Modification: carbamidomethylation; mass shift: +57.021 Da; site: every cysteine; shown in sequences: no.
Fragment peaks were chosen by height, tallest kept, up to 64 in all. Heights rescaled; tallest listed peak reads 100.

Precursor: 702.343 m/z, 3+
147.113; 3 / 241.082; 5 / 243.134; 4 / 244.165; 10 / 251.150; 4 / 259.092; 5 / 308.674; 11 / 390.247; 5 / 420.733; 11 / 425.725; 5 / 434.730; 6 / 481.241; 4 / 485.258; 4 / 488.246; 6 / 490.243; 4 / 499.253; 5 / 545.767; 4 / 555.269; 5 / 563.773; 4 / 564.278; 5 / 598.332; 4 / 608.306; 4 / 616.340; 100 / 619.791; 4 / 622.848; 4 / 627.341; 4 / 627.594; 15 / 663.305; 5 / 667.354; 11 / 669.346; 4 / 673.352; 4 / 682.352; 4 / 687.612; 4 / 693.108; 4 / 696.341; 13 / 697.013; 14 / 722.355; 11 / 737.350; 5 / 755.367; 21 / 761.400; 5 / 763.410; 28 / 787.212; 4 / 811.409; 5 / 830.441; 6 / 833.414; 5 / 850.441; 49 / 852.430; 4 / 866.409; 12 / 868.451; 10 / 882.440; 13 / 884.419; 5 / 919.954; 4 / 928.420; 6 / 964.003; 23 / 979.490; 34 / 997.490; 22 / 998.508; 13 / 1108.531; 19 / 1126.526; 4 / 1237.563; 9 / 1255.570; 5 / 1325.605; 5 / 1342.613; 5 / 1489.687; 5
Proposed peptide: [Gln->pyro-Glu]-QRKTEELEEESFPERSK
P(correct): 99%
PTMs: cyclisation to pyroglutamate on the N-terminus; Formula: C89H141N25O34; Cleavages seen: 9 of 16; Order not shown by the fragments: Q1-E6, P13-E14, R15-S16
Peak labels: 147.113 y1; 241.082 internal EE-H2O; 243.134 internal EL; 259.092 internal EE; 308.674 y5²⁺; 390.247 y3; 425.725 y7²⁺; 434.730 b7²⁺; 481.241 y8-H2O²⁺; 490.243 y8²⁺; 499.253 b8²⁺; 545.767 y9-H2O²⁺; 555.269 b9-NH3²⁺; 563.773 b9²⁺; 564.278 b9²⁺ isotope; 598.332 y5-H2O; 608.306 b5-H2O; 616.340 y5; 619.791 b10-NH3²⁺; 663.305 b11-NH3²⁺; 696.341 p-H2O³⁺; 737.350 b6-H2O; 755.367 b6; 763.410 y6; 833.414 y7-NH3; 850.441 y7; 868.451 b7; 979.490 y8; 997.490 b8; 1108.531 y9; 1126.526 b9; 1237.563 y10; 1255.570 b10; 1325.605 b11-NH3; 1342.613 b11; 1489.687 b12

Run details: The biological material was derived from Homo sapiens. Experimental condition: strain: U2OS; treatment: untreated; time: 0 h; extract: His10-SUMO-2 conjugate purification (denaturing). The sample was digested using trypsin. The fragmentation method was HCD.